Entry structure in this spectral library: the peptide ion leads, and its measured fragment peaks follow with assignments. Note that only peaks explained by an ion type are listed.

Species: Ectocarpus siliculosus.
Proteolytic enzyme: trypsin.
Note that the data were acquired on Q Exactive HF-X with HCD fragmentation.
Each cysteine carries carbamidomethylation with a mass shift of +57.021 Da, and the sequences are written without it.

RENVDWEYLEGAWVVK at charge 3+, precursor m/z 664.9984
147.113 54 y1
159.092 55 immonium W
246.182 25 y2
614.290 71 b5
659.391 48 y6
788.433 57 y7
800.364 43 b6
929.411 100 b7
1092.476 41 b8
Assignment confidence: 99%

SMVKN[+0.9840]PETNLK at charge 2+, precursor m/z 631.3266
129.103 100 y1-H2O
130.086 15 y1-NH3
147.113 35 y1
191.085 44 a2
219.080 76 b2
228.171 18 internal-VK
244.130 10 internal-KN[+0.9840]
260.196 9 y2
318.147 10 b3
343.199 10 internal-VKN[+0.9840]
472.756 18 y8++
475.289 12 y4
522.292 12 y9++
561.269 22 b5
622.820 14 precursor-NH3++
701.383 69 y6
816.411 34 y7
944.506 27 y8
1043.577 12 y9
Assignment confidence: 99%